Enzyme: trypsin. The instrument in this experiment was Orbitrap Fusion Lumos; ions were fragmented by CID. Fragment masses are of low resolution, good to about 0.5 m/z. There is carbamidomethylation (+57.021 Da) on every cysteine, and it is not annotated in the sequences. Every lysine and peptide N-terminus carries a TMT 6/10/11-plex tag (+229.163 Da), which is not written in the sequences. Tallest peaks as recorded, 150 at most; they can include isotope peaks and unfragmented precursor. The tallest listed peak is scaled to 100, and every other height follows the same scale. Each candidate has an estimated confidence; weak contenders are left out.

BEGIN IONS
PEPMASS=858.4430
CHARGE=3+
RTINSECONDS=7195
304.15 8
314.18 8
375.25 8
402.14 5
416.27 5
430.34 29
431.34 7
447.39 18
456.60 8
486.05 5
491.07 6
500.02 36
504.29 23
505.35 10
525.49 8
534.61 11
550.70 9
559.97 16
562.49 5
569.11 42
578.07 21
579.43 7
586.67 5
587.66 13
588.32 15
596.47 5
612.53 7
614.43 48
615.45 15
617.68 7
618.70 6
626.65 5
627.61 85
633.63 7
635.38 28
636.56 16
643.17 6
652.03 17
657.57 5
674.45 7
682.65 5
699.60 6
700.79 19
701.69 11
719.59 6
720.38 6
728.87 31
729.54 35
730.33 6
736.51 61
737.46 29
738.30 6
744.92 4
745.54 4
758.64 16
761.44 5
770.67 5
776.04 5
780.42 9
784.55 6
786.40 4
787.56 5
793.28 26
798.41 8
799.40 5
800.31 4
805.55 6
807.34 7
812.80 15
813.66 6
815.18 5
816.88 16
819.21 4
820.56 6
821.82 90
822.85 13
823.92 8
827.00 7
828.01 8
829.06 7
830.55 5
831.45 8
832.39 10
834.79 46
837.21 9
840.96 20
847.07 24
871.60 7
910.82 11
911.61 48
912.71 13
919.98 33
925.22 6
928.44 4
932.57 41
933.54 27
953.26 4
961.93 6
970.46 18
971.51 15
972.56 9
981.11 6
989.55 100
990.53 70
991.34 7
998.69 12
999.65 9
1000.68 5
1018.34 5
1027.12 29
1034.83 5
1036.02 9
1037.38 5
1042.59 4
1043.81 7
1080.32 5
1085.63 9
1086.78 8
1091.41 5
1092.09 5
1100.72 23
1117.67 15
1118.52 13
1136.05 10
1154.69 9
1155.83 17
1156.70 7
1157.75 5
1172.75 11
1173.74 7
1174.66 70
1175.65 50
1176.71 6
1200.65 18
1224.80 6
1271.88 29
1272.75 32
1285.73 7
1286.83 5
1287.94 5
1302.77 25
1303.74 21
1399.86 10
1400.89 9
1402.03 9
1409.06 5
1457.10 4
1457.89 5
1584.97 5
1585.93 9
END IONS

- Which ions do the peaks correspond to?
  304.15	y(2) +ER
375.25	y(3) +A
504.29	y(4) +E
635.38	y(5) +M
736.51	y(6) +T
932.57	y(8) +PV
989.55	y(9) +G
1117.67	y(10) +Q
1174.66	y(11) +G
1302.77	y(12) +Q
652.03	y(12)^2
744.92	y(14)^2 +SV
430.34	b(2) +SL
614.43	b(4) +PS
911.61	b(7) +PSL
998.69	b(8) +S
500.02	b(8)^2
1085.63	b(9) +S
1172.75	b(10) +S
1271.88	b(11) +V
1399.86	b(12) +Q
728.87	b(13)^2 +G
1584.97	b(14) +Q
793.28	b(14)^2
821.82	b(15)^2 +G
919.98	b(17)^2 +PV
970.46	b(18)^2 +T
596.47	b(4)-H2O
1154.69	b(10)-H2O
627.61	b(11)-H2O^2
910.82	b(17)-H2O^2
431.34	b(2) 13C
505.35	y(4) 13C
615.45	b(4) 13C
737.46	y(6) 13C
912.71	b(7) 13C
933.54	y(8) 13C
990.53	y(9) 13C
999.65	b(8) 13C
1118.52	y(10) 13C
1173.74	b(10) 13C
1175.65	y(11) 13C
1303.74	y(12) 13C
1400.89	b(12) 13C

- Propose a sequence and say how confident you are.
  SLPSPSLSSSVQGQGPVTMEAER
Assignment confidence: very strong